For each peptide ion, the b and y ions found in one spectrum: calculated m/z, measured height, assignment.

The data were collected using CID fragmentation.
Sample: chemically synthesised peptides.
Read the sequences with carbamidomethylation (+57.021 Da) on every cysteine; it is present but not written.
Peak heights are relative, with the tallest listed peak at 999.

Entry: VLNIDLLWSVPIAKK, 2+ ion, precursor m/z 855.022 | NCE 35
<pre>
275.208:27 "y2"
327.203:84 "b3"
346.245:55 "y3"
440.287:41 "b4"
459.329:15 "y4"
521.326:14 "y9²⁺"
555.314:124 "b5"
556.382:726 "y5"
577.868:15 "y10²⁺"
635.382:37 "y11²⁺"
655.450:211 "y6"
668.398:210 "b6"
691.924:84 "y12²⁺"
742.482:625 "y7"
748.945:402 "y13²⁺"
781.482:235 "b7"
805.487:112 "y14²⁺"
928.561:999 "y8"
967.561:194 "b8"
1041.646:455 "y9"
1054.593:74 "b9"
1153.662:60 "b10"
1154.730:333 "y10"
1250.714:10 "b11"
1269.757:370 "y11"
1363.798:5 "b12"
1382.841:57 "y12"
1434.836:11 "b13"
1496.884:39 "y13"
1562.930:6 "b14"
</pre>

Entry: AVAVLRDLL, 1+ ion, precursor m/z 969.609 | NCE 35
<pre>
341.218:83 "b4"
360.213:1 "y3"
454.302:86 "b5"
516.314:53 "y4"
610.404:316 "b6"
629.398:78 "y5"
725.430:999 "b7"
728.466:74 "y6"
799.504:36 "y7"
838.515:373 "b8"
898.572:14 "y8"
</pre>

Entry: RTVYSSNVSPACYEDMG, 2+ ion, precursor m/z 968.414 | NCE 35
<pre>
322.107:7 "y3"
357.224:34 "b3"
451.149:33 "y4"
454.235:19 "b8²⁺"
497.751:30 "b9²⁺"
520.288:39 "b4"
546.278:6 "b10²⁺"
607.320:57 "b5"
614.213:171 "y5"
661.812:46 "b12²⁺"
694.352:72 "b6"
743.343:46 "b13²⁺"
774.243:90 "y6"
807.865:261 "b14²⁺"
845.280:80 "y7"
865.378:489 "b15²⁺"
907.463:999 "b8"
930.898:759 "b16²⁺"
942.333:875 "y8"
994.495:888 "b9"
1029.365:620 "y9"
1091.548:36 "b10"
1128.434:48 "y10"
1162.585:177 "b11"
1242.477:39 "y11"
1322.616:215 "b12"
1329.509:46 "y12"
1416.541:41 "y13"
1485.679:76 "b13"
1579.604:44 "y14"
1614.722:36 "b14"
1678.672:11 "y15"
1729.749:23 "b15"
1779.720:10 "y16"
</pre>

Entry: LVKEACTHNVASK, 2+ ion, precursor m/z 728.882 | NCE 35
<pre>
305.182:86 "y3"
404.250:85 "y4"
470.239:242 "b8²⁺"
470.297:242 "b4"
494.237:81 "y9²⁺"
518.293:48 "y5"
541.334:73 "b5"
558.759:34 "y10²⁺"
576.795:73 "b10²⁺"
612.314:225 "b11²⁺"
622.806:999 "y11²⁺"
655.830:419 "b12²⁺"
672.340:214 "y12²⁺"
701.365:373 "b6"
756.400:121 "y7"
802.413:76 "b7"
916.431:203 "y8"
939.472:60 "b8"
987.468:302 "y9"
1053.515:24 "b9"
1116.510:195 "y10"
1152.583:45 "b10"
1310.652:94 "b12"
</pre>

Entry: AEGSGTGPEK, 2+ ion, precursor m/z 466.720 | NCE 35
<pre>
147.113:21 "y1"
201.087:327 "b2"
258.108:48 "b3"
266.142:3 "y5²⁺"
345.140:54 "b4"
366.680:7 "y8²⁺"
373.208:32 "y3"
402.162:57 "b5"
430.230:70 "y4"
431.201:92 "y9²⁺"
503.210:23 "b6"
531.277:65 "y5"
560.231:30 "b7"
588.299:106 "y6"
675.331:40 "y7"
732.352:999 "y8"
786.326:53 "b9"
861.395:4 "y9"
</pre>

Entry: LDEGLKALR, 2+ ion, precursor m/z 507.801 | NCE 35
<pre>
175.119:40 "y1"
229.118:79 "b2"
244.171:13 "y4²⁺"
288.203:56 "y2"
300.713:15 "y5²⁺"
328.684:1 "b6²⁺"
329.224:140 "y6²⁺"
358.161:23 "b3"
359.240:218 "y3"
364.203:1 "b7²⁺"
393.745:999 "y7²⁺"
415.182:56 "b4"
451.259:340 "y8²⁺"
487.335:277 "y4"
528.266:25 "b5"
600.419:66 "y5"
656.361:10 "b6"
657.441:249 "y6"
727.398:21 "b7"
786.483:106 "y7"
840.483:36 "b8"
901.510:33 "y8"
</pre>

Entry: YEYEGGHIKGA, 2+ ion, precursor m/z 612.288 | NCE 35
<pre>
263.161:1 "y5²⁺"
275.171:134 "y3"
291.672:17 "y6²⁺"
293.113:373 "b2"
388.255:64 "y4"
456.177:84 "b3"
466.235:263 "y9²⁺"
475.206:27 "b8²⁺"
525.314:64 "y5"
539.254:360 "b9²⁺"
567.764:999 "b10²⁺"
582.336:144 "y6"
585.219:199 "b4"
639.357:254 "y7"
642.241:12 "b5"
699.262:16 "b6"
768.400:127 "y8"
836.321:119 "b7"
931.463:479 "y9"
949.405:246 "b8"
1060.506:12 "y10"
1077.500:40 "b9"
1134.521:3 "b10"
</pre>

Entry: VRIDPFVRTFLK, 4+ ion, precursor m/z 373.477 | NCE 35
<pre>
147.113:15 "y1"
185.134:5 "b3²⁺"
204.136:1 "y3²⁺"
222.143:1 "y5³⁺"
242.648:351 "b4²⁺"
254.660:4 "y4²⁺"
256.177:77 "b2"
260.197:5 "y2"
291.174:54 "b5²⁺"
304.188:12 "y7³⁺"
328.531:4 "b8³⁺"
332.711:23 "y5²⁺"
336.539:573 "y8³⁺"
362.214:60 "b9³⁺"
364.708:52 "b6²⁺"
369.261:1 "b3"
374.882:1 "y9³⁺"
382.245:601 "y6²⁺"
407.265:1 "y3"
411.236:1 "b10³⁺"
412.576:61 "y10³⁺"
414.242:9 "b7²⁺"
448.931:1 "b11³⁺"
455.779:223 "y7²⁺"
464.610:92 "y11³⁺"
484.288:183 "b4"
492.293:1 "b8²⁺"
504.305:999 "y8²⁺"
508.313:3 "y4"
542.817:3 "b9²⁺"
561.819:17 "y9²⁺"
581.341:93 "b5"
616.351:6 "b10²⁺"
618.361:36 "y10²⁺"
664.414:1 "y5"
672.893:1 "b11²⁺"
728.409:4 "b6"
763.482:1 "y6"
910.551:1 "y7"
</pre>

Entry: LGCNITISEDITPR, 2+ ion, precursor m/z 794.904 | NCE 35
<pre>
272.172:133 "y2"
331.143:34 "b3"
373.219:254 "y3"
409.206:4 "y7²⁺"
445.186:64 "b4"
486.303:103 "y4"
516.272:4 "y9²⁺"
558.270:197 "b5"
572.814:3 "y10²⁺"
601.330:150 "y5"
629.836:11 "y11²⁺"
659.318:79 "b6"
709.851:53 "y12²⁺"
730.373:167 "y6"
738.362:51 "y13²⁺"
772.402:248 "b7"
817.405:977 "y7"
859.434:25 "b8"
930.489:332 "y8"
988.477:36 "b9"
1031.537:999 "y9"
1103.504:68 "b10"
1144.621:94 "y10"
1216.588:140 "b11"
1258.664:82 "y11"
1317.635:109 "b12"
1414.688:5 "b13"
1418.694:1 "y12"
1475.716:3 "y13"
</pre>

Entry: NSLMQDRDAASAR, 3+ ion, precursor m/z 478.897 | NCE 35
<pre>
167.098:6 "y3²⁺"
175.119:50 "y1"
202.082:112 "b2"
238.135:7 "y5²⁺"
246.156:27 "y2"
315.166:226 "b3"
333.188:123 "y3"
373.699:121 "y7²⁺"
404.225:200 "y4"
423.200:113 "b7²⁺"
431.212:154 "y8²⁺"
446.207:149 "b4"
475.262:39 "y5"
495.242:459 "y9²⁺"
516.232:135 "b9²⁺"
551.751:103 "b10²⁺"
560.762:999 "y10²⁺"
574.265:79 "b5"
590.289:88 "y6"
595.267:85 "b11²⁺"
617.304:596 "y11²⁺"
630.786:71 "b12²⁺"
660.820:277 "y12²⁺"
746.390:15 "y7"
845.393:5 "b7"
861.417:6 "y8"
1031.458:2 "b9"
</pre>

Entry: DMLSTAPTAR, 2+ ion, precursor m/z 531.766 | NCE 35
<pre>
175.119:52 "y1"
246.156:12 "y2"
247.075:400 "b2"
258.150:3 "y5²⁺"
308.674:6 "y6²⁺"
347.204:11 "y3"
352.190:5 "y7²⁺"
360.159:478 "b3"
408.732:170 "y8²⁺"
444.257:824 "y4"
447.191:265 "b4"
474.253:62 "y9²⁺"
515.294:526 "y5"
548.238:109 "b5"
616.341:407 "y6"
619.276:739 "b6"
703.373:999 "y7"
716.328:8 "b7"
816.457:418 "y8"
817.376:139 "b8"
888.413:21 "b9"
947.498:6 "y9"
</pre>

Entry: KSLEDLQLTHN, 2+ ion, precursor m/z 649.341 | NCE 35
<pre>
216.134:44 "b2"
270.120:428 "y2"
287.148:2 "b5²⁺"
306.659:6 "y5²⁺"
329.218:35 "b3"
363.201:3 "y6²⁺"
371.167:317 "y3"
407.719:9 "b7²⁺"
458.261:143 "b4"
464.261:20 "b8²⁺"
484.251:400 "y4"
485.235:70 "y8²⁺"
514.785:54 "b9²⁺"
541.777:30 "y9²⁺"
573.288:524 "b5"
583.314:742 "b10²⁺"
585.293:56 "y10²⁺"
612.310:244 "y5"
686.372:243 "b6"
725.394:690 "y6"
814.430:326 "b7"
840.421:513 "y7"
927.515:578 "b8"
969.464:316 "y8"
1028.562:999 "b9"
1082.548:355 "y9"
1165.621:64 "b10"
1169.580:906 "y10"
</pre>

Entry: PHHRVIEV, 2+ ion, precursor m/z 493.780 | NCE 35
<pre>
235.119:644 "b2"
247.129:30 "y2"
264.643:34 "b4²⁺"
308.195:4 "y5²⁺"
314.177:42 "b5²⁺"
360.213:7 "y3"
370.719:194 "b6²⁺"
372.178:65 "b3"
376.724:38 "y6²⁺"
435.241:999 "b7²⁺"
445.254:450 "y7²⁺"
459.281:18 "y4"
528.279:16 "b4"
615.382:79 "y5"
627.347:39 "b5"
740.431:135 "b6"
752.441:535 "y6"
869.474:46 "b7"
889.500:9 "y7"
</pre>

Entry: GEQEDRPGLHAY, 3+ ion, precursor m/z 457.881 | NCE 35
<pre>
182.081:16 "y1"
187.071:163 "b2"
252.134:1 "y4²⁺"
253.118:17 "y2"
315.130:35 "b3"
329.171:104 "y6²⁺"
358.154:36 "b6²⁺"
390.177:175 "y3"
406.680:4 "b7²⁺"
407.222:53 "y7²⁺"
435.191:3 "b8²⁺"
444.173:25 "b4"
464.735:58 "y8²⁺"
491.733:1 "b9²⁺"
503.261:22 "y4"
529.257:434 "y9²⁺"
559.199:7 "b5"
560.263:30 "b10²⁺"
560.283:30 "y5"
593.286:999 "y10²⁺"
595.781:26 "b11²⁺"
657.336:64 "y6"
715.301:33 "b6"
813.437:1 "y7"
928.464:1 "y8"
</pre>